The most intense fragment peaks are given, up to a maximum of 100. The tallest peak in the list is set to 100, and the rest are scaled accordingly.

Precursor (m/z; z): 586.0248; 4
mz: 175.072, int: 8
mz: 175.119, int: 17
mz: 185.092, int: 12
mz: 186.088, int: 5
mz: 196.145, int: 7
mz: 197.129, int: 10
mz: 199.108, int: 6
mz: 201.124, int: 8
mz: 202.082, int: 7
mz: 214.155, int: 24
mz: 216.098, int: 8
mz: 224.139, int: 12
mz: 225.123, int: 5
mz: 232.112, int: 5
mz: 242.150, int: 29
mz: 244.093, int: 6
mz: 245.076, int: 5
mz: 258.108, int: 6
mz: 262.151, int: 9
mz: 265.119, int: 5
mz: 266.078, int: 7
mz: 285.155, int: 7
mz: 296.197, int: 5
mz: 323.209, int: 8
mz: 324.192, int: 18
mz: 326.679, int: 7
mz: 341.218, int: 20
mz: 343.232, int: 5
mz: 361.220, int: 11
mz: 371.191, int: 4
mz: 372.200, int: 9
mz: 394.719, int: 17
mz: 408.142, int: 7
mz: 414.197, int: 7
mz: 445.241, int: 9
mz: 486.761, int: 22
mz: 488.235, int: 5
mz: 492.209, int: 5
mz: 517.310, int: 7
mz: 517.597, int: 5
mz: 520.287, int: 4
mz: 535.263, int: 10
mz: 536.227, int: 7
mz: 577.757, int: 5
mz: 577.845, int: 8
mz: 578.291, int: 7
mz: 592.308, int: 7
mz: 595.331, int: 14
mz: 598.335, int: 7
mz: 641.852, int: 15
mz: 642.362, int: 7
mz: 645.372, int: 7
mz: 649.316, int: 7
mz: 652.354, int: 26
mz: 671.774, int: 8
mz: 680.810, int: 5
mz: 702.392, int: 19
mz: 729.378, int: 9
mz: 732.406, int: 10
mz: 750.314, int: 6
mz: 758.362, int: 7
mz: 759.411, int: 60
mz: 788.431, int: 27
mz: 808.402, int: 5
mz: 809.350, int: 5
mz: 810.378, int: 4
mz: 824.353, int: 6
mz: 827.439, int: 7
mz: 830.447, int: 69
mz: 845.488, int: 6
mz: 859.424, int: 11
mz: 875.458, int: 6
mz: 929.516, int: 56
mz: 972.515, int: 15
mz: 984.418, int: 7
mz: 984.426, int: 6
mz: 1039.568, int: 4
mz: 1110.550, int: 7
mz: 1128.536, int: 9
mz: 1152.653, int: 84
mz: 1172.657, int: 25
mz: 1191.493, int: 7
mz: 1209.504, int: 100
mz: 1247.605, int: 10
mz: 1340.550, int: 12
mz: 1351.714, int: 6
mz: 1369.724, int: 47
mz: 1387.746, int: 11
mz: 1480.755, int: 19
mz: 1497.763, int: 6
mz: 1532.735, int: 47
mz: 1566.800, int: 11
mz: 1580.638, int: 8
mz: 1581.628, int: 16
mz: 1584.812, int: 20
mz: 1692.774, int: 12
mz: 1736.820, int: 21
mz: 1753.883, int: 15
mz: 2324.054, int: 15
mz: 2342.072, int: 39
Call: KYEDIC[+57.0215]PSTHNMNVPH[+57.0215]VSR, very low, 35%
Measured neutral mass: 2340.070 Da
Assigned peaks: y1 (175.119), y2 (262.151), y5 2+ (326.679), y3 (361.220), b4 (536.227), b5 (649.316), y5 (652.354), y13-NH3 2+ (758.362), b6 (809.350), y9 (1110.550), y10 (1247.605), y13 (1532.735), y14 (1692.774)

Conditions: organism=Nematostella vectensis. Proteins were subjected to digestion with trypsin. Acquisition was done on Q Exactive. Where isotope peaks gave a fragment's charge, it was converted to its singly charged m/z.